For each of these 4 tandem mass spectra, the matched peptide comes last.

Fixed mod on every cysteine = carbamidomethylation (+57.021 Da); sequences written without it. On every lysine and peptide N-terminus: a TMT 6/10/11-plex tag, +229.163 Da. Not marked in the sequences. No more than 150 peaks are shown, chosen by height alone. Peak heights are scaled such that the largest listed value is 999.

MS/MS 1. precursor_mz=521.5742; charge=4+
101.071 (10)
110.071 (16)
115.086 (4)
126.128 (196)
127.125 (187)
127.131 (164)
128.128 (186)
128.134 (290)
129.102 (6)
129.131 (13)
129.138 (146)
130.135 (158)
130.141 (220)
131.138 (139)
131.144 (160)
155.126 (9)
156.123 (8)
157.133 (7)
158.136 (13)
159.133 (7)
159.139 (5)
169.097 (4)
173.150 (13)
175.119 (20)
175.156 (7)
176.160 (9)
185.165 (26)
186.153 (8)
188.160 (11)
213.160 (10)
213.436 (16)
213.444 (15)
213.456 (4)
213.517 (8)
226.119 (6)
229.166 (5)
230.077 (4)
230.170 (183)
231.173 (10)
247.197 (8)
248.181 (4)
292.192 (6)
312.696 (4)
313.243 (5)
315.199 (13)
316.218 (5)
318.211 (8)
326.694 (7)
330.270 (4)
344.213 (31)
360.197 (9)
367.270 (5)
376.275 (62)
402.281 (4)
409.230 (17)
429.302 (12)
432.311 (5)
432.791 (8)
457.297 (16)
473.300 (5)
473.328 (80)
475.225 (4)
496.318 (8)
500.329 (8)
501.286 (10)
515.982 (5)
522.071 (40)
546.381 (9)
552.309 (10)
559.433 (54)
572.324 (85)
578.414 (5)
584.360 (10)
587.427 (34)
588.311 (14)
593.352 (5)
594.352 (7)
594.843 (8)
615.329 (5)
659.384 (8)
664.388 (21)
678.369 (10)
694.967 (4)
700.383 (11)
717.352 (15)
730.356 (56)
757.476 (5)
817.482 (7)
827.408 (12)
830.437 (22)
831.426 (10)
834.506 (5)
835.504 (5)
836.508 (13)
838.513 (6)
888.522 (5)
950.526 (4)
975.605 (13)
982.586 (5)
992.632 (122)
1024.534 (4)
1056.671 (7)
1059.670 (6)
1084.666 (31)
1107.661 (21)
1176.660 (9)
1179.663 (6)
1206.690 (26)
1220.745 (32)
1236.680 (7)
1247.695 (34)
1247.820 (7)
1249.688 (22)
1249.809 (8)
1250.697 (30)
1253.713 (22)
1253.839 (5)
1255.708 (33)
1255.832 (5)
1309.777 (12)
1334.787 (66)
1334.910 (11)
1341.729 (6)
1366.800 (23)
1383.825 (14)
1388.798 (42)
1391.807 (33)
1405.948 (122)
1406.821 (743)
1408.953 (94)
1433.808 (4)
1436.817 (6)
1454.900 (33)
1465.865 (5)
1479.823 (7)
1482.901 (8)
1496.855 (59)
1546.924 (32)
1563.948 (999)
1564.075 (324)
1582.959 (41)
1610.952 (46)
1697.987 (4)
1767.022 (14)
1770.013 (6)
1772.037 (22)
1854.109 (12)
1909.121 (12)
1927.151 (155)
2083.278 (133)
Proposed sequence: KPFNRPQGVQPK, fairly confident, 90%
Fragment annotation: 101.071 immonium Q; 126.128 reporter ion; 127.125 reporter ion; 127.131 reporter ion; 128.128 reporter ion; 128.134 reporter ion; 129.131 reporter ion; 129.138 reporter ion; 130.135 reporter ion; 130.141 reporter ion; 131.138 reporter ion; 131.144 reporter ion; 230.170 cleaved tag; 231.173 cleaved tag M+1; 376.275 y1; 473.300 b4 2+; 473.328 y2; 559.433 a1; 584.360 y3-NH3; 587.427 b1; 757.476 y5; 982.586 y7; 1084.666 b5-NH3; 1309.777 b7-NH3; 1366.800 b8-NH3; 1383.825 b8; 1454.900 a9; 1465.865 b9-NH3; 1479.823 y11-NH3; 1482.901 b9; 1496.855 y11; 1582.959 a10; 1610.952 b10; 2083.278 precursor

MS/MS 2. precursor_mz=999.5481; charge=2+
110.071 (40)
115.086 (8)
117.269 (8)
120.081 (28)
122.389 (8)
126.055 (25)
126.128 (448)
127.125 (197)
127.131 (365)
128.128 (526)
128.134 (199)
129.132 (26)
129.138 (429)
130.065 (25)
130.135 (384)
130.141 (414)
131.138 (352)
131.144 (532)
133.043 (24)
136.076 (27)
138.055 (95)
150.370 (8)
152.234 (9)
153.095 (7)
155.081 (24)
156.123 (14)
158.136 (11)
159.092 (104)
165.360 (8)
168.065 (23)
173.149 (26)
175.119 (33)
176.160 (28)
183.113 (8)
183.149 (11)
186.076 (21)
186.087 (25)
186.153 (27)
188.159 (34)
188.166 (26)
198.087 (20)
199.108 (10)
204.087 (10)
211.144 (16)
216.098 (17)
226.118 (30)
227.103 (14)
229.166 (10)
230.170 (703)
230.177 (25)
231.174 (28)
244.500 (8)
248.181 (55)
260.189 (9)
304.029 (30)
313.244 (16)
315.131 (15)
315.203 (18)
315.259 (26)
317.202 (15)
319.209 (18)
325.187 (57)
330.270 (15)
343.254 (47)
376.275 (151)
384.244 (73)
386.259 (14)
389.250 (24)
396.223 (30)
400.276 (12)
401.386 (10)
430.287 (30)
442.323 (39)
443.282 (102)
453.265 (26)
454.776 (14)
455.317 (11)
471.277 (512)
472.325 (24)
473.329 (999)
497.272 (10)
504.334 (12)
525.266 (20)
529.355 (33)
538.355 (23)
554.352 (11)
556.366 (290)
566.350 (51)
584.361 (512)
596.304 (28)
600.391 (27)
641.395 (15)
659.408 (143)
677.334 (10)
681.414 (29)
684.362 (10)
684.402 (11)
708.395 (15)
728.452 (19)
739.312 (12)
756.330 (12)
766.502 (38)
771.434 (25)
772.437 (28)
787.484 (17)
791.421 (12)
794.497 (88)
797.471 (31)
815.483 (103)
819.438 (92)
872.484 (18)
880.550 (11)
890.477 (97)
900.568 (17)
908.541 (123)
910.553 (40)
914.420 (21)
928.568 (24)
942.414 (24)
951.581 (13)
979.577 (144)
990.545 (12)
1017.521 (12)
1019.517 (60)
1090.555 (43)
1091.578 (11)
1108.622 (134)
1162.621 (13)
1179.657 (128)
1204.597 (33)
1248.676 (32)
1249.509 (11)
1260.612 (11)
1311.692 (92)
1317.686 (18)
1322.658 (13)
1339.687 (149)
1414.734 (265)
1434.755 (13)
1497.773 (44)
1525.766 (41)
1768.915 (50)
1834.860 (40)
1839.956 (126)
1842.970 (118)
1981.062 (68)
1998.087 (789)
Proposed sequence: PGSLPLNAEACWPK, confident, 99%
Fragment annotation: 126.128 reporter ion; 127.125 reporter ion; 127.131 reporter ion; 128.128 reporter ion; 128.134 reporter ion; 129.132 reporter ion; 129.138 reporter ion; 130.135 reporter ion; 130.141 reporter ion; 131.138 reporter ion; 131.144 reporter ion; 133.043 immonium C(cam); 159.092 immonium W; 183.149 internal-LP-CO; 186.087 internal-NA; 211.144 internal-LP; 230.170 cleaved tag; 231.174 cleaved tag M+1; 315.131 internal-NAE; 325.187 internal-PLN; 376.275 y1; 384.244 b2; 396.223 internal-PLNA; 443.282 a3; 453.265 b3-H2O; 455.317 y2-H2O; 471.277 b3; 473.329 y2; 525.266 internal-PLNAE; 556.366 a4; 566.350 b4-H2O; 584.361 b4; 596.304 internal-PLNAEA; 641.395 y3-H2O; 659.408 y3; 681.414 b5; 766.502 a6; 794.497 b6; 819.438 y4; 880.550 a7; 890.477 y5; 908.541 b7; 951.581 a8; 979.577 b8; 990.545 precursor-H2O 2+; 1019.517 y6; 1090.555 y7; 1108.622 b9; 1162.621 b10-NH3; 1179.657 b10; 1204.597 y8; 1311.692 a11; 1317.686 y9; 1322.658 b11-NH3; 1339.687 b11; 1414.734 y10; 1497.773 a12; 1525.766 b12; 1998.087 precursor

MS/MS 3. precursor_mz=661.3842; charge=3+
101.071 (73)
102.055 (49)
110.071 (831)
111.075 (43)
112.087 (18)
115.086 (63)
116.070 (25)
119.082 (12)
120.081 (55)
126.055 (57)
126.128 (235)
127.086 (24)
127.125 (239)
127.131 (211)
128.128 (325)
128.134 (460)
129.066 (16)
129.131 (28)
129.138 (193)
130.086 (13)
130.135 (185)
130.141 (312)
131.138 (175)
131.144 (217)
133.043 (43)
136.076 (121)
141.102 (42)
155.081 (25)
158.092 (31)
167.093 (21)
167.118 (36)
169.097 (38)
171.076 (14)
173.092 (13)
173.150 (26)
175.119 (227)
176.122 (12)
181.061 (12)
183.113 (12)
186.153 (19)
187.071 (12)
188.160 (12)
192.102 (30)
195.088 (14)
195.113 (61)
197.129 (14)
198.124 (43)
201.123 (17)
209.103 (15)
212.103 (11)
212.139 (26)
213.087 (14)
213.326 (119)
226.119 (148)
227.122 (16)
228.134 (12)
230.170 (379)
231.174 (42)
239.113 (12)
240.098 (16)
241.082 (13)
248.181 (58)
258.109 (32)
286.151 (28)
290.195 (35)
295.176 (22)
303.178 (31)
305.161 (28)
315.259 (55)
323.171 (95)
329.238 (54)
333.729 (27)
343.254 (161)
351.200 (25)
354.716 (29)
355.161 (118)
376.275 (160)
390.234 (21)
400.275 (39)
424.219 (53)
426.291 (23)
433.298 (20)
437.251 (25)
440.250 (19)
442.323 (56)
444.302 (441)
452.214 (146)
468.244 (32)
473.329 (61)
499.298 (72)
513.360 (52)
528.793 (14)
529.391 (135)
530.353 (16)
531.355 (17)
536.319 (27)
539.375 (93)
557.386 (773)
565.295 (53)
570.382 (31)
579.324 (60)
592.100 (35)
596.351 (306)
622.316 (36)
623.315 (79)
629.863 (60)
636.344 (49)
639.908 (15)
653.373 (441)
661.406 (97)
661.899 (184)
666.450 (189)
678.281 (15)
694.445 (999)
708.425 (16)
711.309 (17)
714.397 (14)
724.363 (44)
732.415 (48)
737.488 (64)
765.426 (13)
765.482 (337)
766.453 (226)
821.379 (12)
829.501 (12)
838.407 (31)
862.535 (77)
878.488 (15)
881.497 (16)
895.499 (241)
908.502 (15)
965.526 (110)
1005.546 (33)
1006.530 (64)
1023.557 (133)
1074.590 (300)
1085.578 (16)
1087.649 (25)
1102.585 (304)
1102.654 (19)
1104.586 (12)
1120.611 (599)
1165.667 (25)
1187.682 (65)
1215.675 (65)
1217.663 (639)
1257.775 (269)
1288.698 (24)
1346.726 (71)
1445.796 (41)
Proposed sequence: LTIHAPPQELGPPVQR, confident, 99%
Fragment annotation: 101.071 immonium Q; 102.055 immonium E; 110.071 immonium H; 111.075 immonium H M+1; 112.087 immonium R-NH3; 126.128 reporter ion; 127.086 internal-GP-CO; 127.125 reporter ion; 127.131 reporter ion; 128.128 reporter ion; 128.134 reporter ion; 129.131 reporter ion; 129.138 reporter ion; 130.135 reporter ion; 130.141 reporter ion; 131.138 reporter ion; 131.144 reporter ion; 141.102 internal-AP-CO; 155.081 internal-GP; 158.092 y1-NH3; 167.118 internal-PP-CO; 169.097 internal-AP; 175.119 y1; 176.122 y1 M+1; 195.113 internal-PP; 197.129 internal-PV; 198.124 internal-PQ-CO; 209.103 internal-HA; 226.119 internal-PQ; 227.122 internal-PQ M+1; 228.134 internal-VQ; 230.170 cleaved tag; 231.174 cleaved tag M+1; 240.098 internal-QE-H2O; 258.109 internal-QE; 286.151 y2-NH3; 303.178 y2; 315.259 a1; 323.171 internal-PPQ; 343.254 b1; 351.200 internal-GPPV; 355.161 internal-PQE; 426.291 b2-H2O; 444.302 b2; 452.214 internal-PPQE; 468.244 internal-PQEL; 499.298 y4; 529.391 a3; 539.375 b3-H2O; 557.386 b3; 565.295 internal-PPQEL; 579.324 y5-NH3; 596.351 y5; 622.316 internal-PPQELG; 636.344 y6-NH3; 653.373 y6; 666.450 a4; 694.445 b4; 737.488 a5; 765.482 b5; 766.453 y7; 862.535 b6; 895.499 y8; 1005.546 y9-H2O; 1006.530 y9-NH3; 1023.557 y9; 1087.649 b8; 1120.611 y10; 1217.663 y11; 1288.698 y12

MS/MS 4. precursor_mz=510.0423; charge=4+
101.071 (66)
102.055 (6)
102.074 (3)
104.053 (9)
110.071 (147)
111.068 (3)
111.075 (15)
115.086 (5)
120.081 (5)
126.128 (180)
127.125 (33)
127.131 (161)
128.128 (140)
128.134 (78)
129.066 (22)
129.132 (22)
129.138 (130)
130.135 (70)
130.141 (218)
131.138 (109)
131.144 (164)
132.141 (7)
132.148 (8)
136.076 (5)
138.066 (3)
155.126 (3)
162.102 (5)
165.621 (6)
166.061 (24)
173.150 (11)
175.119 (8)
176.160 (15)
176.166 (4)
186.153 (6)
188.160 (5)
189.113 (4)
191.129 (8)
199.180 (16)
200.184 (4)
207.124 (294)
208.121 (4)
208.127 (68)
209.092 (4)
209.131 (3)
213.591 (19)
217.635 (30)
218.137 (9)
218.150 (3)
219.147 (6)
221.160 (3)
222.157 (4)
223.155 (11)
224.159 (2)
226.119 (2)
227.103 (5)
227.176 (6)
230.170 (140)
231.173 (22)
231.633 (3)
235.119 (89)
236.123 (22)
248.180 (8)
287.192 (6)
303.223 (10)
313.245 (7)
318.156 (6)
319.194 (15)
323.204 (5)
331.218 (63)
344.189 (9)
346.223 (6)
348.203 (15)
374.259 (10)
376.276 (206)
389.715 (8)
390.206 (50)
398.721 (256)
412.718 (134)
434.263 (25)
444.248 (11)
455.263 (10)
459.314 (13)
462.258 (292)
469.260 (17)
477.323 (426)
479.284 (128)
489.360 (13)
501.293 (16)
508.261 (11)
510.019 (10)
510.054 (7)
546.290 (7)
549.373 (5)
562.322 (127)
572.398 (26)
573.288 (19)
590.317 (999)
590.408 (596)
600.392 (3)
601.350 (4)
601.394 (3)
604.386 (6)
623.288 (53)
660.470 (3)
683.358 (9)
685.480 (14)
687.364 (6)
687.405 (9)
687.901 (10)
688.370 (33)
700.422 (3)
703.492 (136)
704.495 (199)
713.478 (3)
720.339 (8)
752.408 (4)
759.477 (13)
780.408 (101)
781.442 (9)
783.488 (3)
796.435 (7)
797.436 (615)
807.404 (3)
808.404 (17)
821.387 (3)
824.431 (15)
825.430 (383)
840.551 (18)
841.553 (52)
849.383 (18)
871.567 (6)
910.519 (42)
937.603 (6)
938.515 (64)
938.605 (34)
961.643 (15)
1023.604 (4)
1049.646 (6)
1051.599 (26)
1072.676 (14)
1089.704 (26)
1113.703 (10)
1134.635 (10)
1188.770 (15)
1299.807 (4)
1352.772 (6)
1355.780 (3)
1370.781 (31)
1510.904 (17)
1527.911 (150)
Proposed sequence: YDDPEVQKDIK, fairly confident, 90%
Fragment annotation: 101.071 immonium Q; 102.055 immonium E; 102.074 immonium Q M+1; 126.128 reporter ion; 127.125 reporter ion; 127.131 reporter ion; 128.128 reporter ion; 128.134 reporter ion; 129.132 reporter ion; 129.138 reporter ion; 130.135 reporter ion; 130.141 reporter ion; 131.138 reporter ion; 131.144 reporter ion; 132.141 reporter ion M+1; 132.148 reporter ion M+1; 136.076 immonium Y; 230.170 cleaved tag; 231.173 cleaved tag M+1; 376.276 y1; 489.360 y2; 508.261 b2; 604.386 y3; 623.288 b3; 720.339 b4; 821.387 a5; 849.383 b5; 961.643 y4; 1072.676 y5-NH3; 1089.704 y5; 1188.770 y6; 1299.807 y7-H2O

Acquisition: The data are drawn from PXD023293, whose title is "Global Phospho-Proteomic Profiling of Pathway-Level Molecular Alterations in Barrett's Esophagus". Sample origin: Homo sapiens. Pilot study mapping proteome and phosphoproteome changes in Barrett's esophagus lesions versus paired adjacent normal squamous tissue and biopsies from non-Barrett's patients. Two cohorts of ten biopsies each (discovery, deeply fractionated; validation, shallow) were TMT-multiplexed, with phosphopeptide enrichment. The digest was prepared with trypsin. Spectra were acquired on Q Exactive HF-X. The peak lists were processed by MaxQuant, which moves fragments of known charge to their 1+ m/z.